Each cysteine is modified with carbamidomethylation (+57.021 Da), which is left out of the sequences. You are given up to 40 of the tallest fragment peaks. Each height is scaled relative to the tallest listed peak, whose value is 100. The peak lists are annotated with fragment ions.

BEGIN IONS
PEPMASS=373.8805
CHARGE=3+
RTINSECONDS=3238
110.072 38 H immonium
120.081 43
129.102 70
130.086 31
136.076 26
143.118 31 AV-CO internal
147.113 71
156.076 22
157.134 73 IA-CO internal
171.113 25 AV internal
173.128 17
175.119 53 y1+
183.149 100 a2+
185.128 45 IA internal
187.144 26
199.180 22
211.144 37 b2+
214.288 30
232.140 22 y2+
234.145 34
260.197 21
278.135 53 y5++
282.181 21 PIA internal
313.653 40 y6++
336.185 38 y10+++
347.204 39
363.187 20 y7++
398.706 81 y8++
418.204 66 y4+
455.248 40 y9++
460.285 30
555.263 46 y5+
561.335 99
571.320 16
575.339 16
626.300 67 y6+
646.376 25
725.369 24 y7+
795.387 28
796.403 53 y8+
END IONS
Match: LPIAVAHGEGR
Match probability: 0.99
Chemical formula: C49H82N16O14
Matched intensity: 59%
Bond coverage: 9 of 10
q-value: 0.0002
Neutral mass: 1118.620 Da

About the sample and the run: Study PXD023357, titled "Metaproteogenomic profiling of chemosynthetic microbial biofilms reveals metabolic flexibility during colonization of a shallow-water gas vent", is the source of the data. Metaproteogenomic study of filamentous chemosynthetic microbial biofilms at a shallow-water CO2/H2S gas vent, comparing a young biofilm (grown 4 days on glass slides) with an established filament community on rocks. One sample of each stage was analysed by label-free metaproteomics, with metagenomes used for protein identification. Sample details: organism: microbial mat metagenome (Epsilon- and Gammaproteobacteria); material: filamentous microbial biofilm; setting: shallow-water marine gas vent, about 3 m depth; extract: total protein, Laemmli buffer and urea, in-gel trypsin digest; method: label-free nanoLC-MS/MS, C18, Q Exactive HF, data-dependent acquisition. Peptides were produced with trypsin as the protease.